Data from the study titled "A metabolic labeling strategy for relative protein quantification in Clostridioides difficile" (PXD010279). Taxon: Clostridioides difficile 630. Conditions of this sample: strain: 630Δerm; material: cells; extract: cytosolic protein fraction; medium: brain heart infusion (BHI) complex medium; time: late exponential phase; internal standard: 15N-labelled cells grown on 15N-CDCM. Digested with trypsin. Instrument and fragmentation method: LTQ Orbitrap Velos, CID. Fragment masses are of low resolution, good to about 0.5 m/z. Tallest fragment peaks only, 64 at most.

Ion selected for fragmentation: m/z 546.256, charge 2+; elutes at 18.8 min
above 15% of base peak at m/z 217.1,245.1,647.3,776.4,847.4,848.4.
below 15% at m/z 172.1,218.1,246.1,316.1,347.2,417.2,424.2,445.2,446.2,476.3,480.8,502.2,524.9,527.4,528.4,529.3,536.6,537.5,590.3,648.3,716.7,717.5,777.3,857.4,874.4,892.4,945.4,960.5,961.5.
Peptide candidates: {"MIAEGNEEAK": "99%"}
Modified residues: none; Formula: C44H74N12O18S; Theoretical neutral mass: 1090.4965 Da; Share of listed intensity explained: 90%; Cleavages seen: 9 of 9; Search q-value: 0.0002; Species: Clostridioides difficile; Observed mass: 1090.497 Da; Order taken from the database: none
Explained peaks: 217.1 = a2, 245.1 = b2, 316.1 = b3, 347.2 = y3, 424.2 = y8++, 445.2 = b4, 446.2 = b4 isotope, 476.3 = y4, 480.8 = y9++, 537.5 = precursor-H2O++, 590.3 = y5, 647.3 = y6, 648.3 = y6 isotope, 776.4 = y7, 777.3 = y7 isotope, 847.4 = y8, 848.4 = y8 isotope, 874.4 = b8, 945.4 = b9, 960.5 = y9, 961.5 = y9 isotope